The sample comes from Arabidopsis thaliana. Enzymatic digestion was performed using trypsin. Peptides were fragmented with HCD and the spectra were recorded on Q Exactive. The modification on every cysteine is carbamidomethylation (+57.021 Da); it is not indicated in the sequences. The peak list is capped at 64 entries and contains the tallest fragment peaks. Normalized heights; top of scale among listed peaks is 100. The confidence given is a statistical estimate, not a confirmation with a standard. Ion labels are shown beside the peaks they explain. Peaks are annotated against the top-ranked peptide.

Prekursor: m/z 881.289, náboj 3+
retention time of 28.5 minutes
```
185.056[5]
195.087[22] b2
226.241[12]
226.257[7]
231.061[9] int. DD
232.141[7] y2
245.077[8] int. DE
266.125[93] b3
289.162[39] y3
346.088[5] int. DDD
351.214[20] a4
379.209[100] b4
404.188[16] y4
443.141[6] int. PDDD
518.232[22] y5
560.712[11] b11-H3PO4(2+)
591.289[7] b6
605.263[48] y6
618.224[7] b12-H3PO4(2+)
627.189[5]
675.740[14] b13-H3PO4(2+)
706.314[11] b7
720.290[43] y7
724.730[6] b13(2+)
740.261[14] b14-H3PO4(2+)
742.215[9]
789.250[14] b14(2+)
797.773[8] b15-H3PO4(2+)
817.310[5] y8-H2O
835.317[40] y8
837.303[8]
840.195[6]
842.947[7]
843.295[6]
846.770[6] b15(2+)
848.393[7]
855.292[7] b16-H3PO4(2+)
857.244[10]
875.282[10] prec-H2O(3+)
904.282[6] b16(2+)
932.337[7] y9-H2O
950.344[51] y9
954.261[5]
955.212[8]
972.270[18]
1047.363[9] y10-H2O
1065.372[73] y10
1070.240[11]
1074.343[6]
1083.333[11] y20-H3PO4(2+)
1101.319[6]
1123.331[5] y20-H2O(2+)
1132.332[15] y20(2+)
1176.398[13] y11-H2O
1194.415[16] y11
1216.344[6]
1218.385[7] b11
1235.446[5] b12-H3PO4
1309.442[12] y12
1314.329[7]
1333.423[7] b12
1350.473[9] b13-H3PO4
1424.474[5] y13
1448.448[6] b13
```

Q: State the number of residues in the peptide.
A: 24 amino acid residues.

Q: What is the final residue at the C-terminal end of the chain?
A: Residue: arginine (R).

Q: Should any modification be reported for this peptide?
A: Yes, it is modified: phosphorylation on S9.

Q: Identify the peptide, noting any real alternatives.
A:
1. GHAIPDDDS(ph)DDDDEDDDDSNDGGR | 0.99